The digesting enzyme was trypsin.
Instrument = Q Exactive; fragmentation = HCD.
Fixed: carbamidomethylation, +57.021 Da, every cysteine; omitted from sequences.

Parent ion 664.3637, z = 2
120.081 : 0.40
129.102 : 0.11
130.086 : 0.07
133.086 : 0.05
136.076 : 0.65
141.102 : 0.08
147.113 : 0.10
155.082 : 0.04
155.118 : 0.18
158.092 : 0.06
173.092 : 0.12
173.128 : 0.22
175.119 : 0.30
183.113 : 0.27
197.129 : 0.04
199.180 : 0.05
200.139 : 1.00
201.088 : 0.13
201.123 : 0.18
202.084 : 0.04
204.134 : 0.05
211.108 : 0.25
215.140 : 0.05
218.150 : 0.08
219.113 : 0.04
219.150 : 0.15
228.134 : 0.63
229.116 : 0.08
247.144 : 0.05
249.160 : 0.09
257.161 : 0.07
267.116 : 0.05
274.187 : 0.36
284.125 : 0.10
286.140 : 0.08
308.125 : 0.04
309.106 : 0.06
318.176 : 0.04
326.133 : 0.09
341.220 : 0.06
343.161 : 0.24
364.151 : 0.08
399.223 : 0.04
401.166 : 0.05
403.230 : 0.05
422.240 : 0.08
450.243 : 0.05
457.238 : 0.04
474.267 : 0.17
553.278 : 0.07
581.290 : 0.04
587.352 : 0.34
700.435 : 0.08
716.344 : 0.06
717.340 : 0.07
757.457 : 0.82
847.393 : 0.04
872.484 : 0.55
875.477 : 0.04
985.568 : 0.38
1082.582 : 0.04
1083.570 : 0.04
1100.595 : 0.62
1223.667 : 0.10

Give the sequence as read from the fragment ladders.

Precursor record: m/z 664.3637 | charge 2+ | neutral mass 1326.713 Da.

The y ladder begins at 19.018 (water plus a proton) and is read from the C-terminus:
y1 175.119: +156.101 = R
y2 274.187: +99.068 = V
y3 403.230: +129.043 = E
y4 474.267: +71.037 = A
y5 587.352: +113.085 = L/I
y6 700.435: +113.083 = L/I
y7 757.457: +57.022 = G
y8 872.484: +115.027 = D
y9 985.568: +113.084 = L/I
y10 1100.595: +115.027 = D
Taking the last y ion from MH+ leaves 227.13 = a gap that could be A + R, or L/I + N, or Q + V

The b series goes from the N-terminus, and its starting value is a proton (1.007):
b2 228.134: +227.127 = a gap that could be A + R, or L/I + N, or Q + V
b3 343.161: +115.027 = D

These singly charged ions give only part of the sequence: [227.127]DLDGLLAEVR. L is written for L/I.

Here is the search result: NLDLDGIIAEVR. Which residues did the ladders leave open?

The gap of 227.127 is NL, calculated 227.127.
Calculated mass 1326.714 Da; observed 1326.713 Da.

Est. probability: 0.99
Labelled peaks: 158.092: y1-NH3, 175.119: y1, 200.139: a2, 201.123: int LD-CO, 211.108: b2-NH3, 228.134: b2, 229.116: int LD, 257.161: y2-NH3, 274.187: y2, 286.140: int LDG, 326.133: b3-NH3, 343.161: b3, 399.223: int LDGI, 401.166: int DLDG, 403.230: y3, 457.238: y4-NH3, 474.267: y4, 587.352: y5, 700.435: y6, 757.457: y7, 872.484: y8, 985.568: y9, 1082.582: y10-H2O, 1083.570: y10-NH3, 1100.595: y10
Probably mixed in: AEYILNDTGYMYMGFAK [z=3] - 147.113: y1, 201.088: b2, 218.150: y2, 364.151: b3, 422.240: y4, 553.278: y5, 716.344: y6